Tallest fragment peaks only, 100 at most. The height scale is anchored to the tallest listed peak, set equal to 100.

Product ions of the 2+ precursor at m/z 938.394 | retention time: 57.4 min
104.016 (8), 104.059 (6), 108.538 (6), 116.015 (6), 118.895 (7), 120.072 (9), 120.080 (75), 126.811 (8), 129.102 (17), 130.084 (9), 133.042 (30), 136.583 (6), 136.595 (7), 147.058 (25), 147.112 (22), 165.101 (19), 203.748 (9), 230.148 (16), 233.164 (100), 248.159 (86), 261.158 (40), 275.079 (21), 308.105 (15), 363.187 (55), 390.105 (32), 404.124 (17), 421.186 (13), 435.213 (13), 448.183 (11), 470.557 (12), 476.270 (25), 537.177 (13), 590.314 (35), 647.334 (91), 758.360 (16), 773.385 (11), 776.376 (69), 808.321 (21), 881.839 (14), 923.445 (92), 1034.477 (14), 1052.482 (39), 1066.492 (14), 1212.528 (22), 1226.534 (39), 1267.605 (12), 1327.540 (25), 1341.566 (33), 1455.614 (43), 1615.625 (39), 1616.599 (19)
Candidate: unknown
Measured neutral mass: 1874.773 Da

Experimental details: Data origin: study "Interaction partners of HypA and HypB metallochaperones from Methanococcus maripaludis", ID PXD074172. The sample is from Methanococcus maripaludis. Sample details: material: Strep-Tactin affinity-purified protein complexes. Digest: trypsin. Measured on Orbitrap Fusion Lumos.